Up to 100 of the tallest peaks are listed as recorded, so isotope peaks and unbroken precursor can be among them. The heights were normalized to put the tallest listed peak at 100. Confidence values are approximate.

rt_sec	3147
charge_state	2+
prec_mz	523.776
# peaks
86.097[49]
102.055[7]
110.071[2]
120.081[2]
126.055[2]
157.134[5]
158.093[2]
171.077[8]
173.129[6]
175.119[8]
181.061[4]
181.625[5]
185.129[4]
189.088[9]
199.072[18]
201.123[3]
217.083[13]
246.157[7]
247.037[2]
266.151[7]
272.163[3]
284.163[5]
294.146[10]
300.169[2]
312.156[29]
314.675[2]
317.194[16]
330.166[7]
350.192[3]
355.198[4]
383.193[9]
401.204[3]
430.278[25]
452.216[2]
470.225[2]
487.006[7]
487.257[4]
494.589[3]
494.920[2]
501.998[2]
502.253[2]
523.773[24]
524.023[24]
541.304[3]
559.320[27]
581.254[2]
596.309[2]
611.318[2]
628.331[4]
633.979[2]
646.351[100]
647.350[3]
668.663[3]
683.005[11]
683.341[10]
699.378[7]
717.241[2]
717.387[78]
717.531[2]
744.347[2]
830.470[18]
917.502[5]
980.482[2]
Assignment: ESLASELAAR
Certainty: near certain, 99%
Mods: none | Calculated monoisotopic mass: 1045.5404 Da | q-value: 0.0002
Peak labels:
ion	m/z
y1	175.12
y2	246.16
y3	317.19
y4	430.28
y5	559.32
y6	646.35
y7	717.39
y8	830.47
y9	917.50
b2	217.08
b3	330.17
b4	401.20
y1-NH3	158.09
y3-NH3	300.17
y5-H2O	541.30
y6-H2O 2+	314.68
y7-H2O	699.38
y7-H2O 2+	350.19
b2-H2O	199.07
b3-H2O	312.16
b4-H2O	383.19
b5-H2O	470.23
a1	102.06
a2	189.09
internal LA-CO	157.13
internal SL-CO	173.13
internal LA	185.13
internal SL	201.12
internal SLA	272.16
Imm-L/I	86.10
y6 13C	647.35

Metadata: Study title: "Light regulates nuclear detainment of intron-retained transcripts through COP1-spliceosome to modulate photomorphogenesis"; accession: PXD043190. Material from Arabidopsis thaliana was analysed. Recorded for this sample: genotype: DCS2 overexpression (YFP tag); treatment: immunoprecipitation bait DCS2 (YFP tag). Digestion protease: trypsin. These are HCD spectra acquired on Orbitrap Fusion.